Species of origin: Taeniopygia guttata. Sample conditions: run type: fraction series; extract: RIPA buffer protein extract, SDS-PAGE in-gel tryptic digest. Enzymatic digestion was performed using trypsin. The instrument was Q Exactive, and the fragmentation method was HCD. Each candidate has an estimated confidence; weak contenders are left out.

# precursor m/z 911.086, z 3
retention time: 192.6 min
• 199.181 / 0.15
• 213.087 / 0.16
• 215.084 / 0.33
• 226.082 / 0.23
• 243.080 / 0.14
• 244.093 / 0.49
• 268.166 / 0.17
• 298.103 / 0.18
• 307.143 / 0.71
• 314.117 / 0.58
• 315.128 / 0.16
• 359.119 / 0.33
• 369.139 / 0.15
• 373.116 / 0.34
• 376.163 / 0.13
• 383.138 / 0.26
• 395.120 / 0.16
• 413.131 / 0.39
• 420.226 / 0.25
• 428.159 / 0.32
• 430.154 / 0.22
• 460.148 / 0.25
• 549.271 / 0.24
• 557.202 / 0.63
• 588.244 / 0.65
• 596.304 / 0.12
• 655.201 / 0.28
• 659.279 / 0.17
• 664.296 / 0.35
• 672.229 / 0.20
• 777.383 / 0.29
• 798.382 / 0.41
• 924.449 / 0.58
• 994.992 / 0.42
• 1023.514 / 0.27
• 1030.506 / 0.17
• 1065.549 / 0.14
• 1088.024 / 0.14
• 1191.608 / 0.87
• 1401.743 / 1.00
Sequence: C[Pyro-carbamidomethyl]VANEDAPDC[Carbamidomethyl]SKPLPAVFLDEIC[Carbamidomethyl]K
Est. probability: 75%
Next best: none in contention
Peak assignments: 213.087 PD internal; 215.084 a2; 226.082 NE-18 internal; 243.080 b2; 244.093 NE internal; 268.166 PAV internal; 307.143 y2; 314.117 b3; 315.128 ANE internal; 359.119 NED internal; 373.116 PDC[Carbamidomethyl] internal; 376.163 C[Carbamidomethyl]SK internal; 420.226 y3; 428.159 b4; 430.154 ANED internal; 460.148 PDC[Carbamidomethyl]S internal; 549.271 y4; 557.202 b5; 588.244 PDC[Carbamidomethyl]SK internal; 596.304 y10^2+; 655.201 b6-17; 664.296 y5; 672.229 b6; 777.383 y6; 924.449 y7; 994.992 y17^2+; 1023.514 y8; 1030.506 y18^2+; 1088.024 y19^2+; 1191.608 y10; 1401.743 y12